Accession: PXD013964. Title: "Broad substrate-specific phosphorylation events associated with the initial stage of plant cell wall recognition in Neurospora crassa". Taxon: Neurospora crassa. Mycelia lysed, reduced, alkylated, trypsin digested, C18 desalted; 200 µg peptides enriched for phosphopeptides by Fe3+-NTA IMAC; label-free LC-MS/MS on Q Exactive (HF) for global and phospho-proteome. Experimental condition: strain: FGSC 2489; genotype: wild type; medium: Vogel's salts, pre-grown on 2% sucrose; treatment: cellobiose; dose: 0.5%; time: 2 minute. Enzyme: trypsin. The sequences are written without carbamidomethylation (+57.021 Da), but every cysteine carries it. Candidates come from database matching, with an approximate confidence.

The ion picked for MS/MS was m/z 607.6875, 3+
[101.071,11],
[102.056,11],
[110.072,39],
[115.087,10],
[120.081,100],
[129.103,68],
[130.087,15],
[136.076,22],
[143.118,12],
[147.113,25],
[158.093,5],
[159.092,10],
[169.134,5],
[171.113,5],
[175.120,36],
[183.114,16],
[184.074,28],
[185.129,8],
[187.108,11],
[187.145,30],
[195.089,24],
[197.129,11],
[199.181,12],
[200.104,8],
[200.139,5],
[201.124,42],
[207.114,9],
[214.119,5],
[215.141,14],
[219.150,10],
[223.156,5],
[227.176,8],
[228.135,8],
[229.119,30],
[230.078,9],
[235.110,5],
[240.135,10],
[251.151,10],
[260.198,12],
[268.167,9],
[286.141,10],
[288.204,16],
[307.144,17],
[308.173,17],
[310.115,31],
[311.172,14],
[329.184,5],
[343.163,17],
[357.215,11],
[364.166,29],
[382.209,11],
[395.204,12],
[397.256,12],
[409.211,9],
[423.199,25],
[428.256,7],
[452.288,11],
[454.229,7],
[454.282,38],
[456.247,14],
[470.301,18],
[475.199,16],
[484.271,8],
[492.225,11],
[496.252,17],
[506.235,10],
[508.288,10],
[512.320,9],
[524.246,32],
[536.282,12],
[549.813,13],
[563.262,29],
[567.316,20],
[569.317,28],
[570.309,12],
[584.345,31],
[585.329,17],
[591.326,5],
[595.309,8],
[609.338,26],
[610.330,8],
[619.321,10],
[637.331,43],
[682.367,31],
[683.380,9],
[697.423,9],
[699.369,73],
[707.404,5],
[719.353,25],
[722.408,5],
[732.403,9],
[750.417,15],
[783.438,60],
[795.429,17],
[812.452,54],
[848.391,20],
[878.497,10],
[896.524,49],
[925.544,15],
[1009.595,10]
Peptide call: DLKLDNILLTLDGHIK, 99%
Modifications: none
Theoretical neutral mass: 1820.0407 Da
Share of listed intensity explained: 41%
Bonds covered: 12 of 15
Protein match: Protein kinase C-like (NCU06544, P87253)
Position in protein: 942-957
Organism: Neurospora crassa
Residues the ladder does not order: D1-L2, T10-D12
Assigned peaks:
110.072  immonium H
129.103  y1-H2O
130.087  y1-NH3
147.113  y1
201.124  a2
229.119  b2
260.198  y2
286.141  internal-LDG
308.173  internal-GHI
310.115  internal-DGH
343.163  internal-LDN
357.215  b3
397.256  y3
423.199  internal-LDGH
452.288  b4-H2O
454.282  y4
456.247  internal-LDNI
470.301  b4
567.316  b5-H2O
585.329  b5
699.369  b6
783.438  y7
795.429  b7-NH3
812.452  b7
896.524  y8
925.544  b8
1009.595  y9